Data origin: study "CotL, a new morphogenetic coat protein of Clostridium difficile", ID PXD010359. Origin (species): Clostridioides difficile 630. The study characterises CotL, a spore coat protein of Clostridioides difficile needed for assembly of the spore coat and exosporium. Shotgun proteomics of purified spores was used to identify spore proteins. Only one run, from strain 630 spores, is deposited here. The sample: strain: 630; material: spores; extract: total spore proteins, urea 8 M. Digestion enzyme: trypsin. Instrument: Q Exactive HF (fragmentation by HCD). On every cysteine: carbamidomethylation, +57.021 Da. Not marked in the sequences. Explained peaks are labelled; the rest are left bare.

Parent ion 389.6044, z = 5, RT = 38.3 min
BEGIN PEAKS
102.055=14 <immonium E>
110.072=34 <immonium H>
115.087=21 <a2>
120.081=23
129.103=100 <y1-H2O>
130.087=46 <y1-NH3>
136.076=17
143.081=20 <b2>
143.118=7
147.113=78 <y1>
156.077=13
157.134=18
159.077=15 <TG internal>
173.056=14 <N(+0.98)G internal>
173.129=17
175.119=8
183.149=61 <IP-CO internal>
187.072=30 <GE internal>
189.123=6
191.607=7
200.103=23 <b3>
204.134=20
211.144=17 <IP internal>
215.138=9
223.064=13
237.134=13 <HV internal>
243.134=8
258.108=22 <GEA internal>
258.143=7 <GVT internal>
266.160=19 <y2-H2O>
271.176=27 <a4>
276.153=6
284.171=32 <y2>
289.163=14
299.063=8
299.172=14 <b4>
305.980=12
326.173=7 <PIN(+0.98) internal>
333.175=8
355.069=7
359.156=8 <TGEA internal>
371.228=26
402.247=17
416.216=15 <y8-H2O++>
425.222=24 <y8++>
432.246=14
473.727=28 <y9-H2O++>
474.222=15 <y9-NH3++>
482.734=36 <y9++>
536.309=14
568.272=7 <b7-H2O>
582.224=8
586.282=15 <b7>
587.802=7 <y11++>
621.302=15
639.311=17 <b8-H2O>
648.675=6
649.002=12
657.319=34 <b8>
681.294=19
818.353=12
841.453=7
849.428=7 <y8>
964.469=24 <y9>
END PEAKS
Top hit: AAGVTGEAIPIN(+0.98)GGTNHVHK
Estimated probability: 99%
Theoretical neutral mass: 1942.9861 Da; Backbone bonds with an ion: 10 of 19; Species: Clostridioides difficile; Order taken from the database: T5-E7, P10-I11, G13-V18